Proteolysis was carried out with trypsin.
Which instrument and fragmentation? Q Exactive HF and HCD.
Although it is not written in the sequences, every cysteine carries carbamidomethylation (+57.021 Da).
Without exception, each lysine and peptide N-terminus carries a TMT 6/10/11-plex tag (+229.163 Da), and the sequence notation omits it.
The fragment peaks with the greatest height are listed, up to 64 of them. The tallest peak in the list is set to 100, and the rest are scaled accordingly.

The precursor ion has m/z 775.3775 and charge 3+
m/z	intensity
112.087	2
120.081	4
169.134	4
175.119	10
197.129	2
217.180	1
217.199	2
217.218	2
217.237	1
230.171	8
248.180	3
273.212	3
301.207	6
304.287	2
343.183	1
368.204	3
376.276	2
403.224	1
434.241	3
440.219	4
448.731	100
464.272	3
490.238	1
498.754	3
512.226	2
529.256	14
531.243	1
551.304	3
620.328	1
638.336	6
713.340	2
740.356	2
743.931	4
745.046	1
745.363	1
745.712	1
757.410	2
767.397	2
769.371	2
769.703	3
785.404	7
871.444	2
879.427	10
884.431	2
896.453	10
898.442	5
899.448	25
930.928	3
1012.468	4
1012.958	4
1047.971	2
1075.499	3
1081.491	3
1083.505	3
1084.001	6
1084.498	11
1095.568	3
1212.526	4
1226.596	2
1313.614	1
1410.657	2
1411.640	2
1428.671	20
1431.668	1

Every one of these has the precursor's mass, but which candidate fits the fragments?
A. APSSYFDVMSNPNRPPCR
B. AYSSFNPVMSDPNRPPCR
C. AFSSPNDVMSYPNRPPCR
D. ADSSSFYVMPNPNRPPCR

Option B. The b and y ions that match come to 10 for A, 18 for B, 10 for C and 10 for D.

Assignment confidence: secure
Ion assignments: 175.119 is y1; 529.256 is y4; 343.183 is y5^2+; 896.453 is y7; 448.731 is y7^2+; 713.340 is y12^2+; 930.928 is y16^2+; 1012.468 is y17^2+; 301.207 is b1; 464.272 is b2; 551.304 is b3; 638.336 is b4; 785.404 is b5; 899.448 is b6; 1095.568 is b8; 1428.671 is b11; 898.442 is b14^2+; 1075.499 is b17^2+; 512.226 is y4-NH3; 879.427 is y7-NH3; 440.219 is y7-NH3^2+; 1081.491 is y9-NH3; 1212.526 is y10-NH3; 620.328 is b4-H2O; 767.397 is b5-H2O; 1410.657 is b11-H2O; 1411.640 is b11-NH3; 273.212 is a1; 757.410 is a5; 769.371 is precursor-H2O^3+; 769.703 is precursor-NH3^3+; 169.134 is internal PV-CO; 197.129 is internal PV; 368.204 is internal PNR; 112.087 is immonium R-NH3; 120.081 is immonium F; 230.171 is whole tag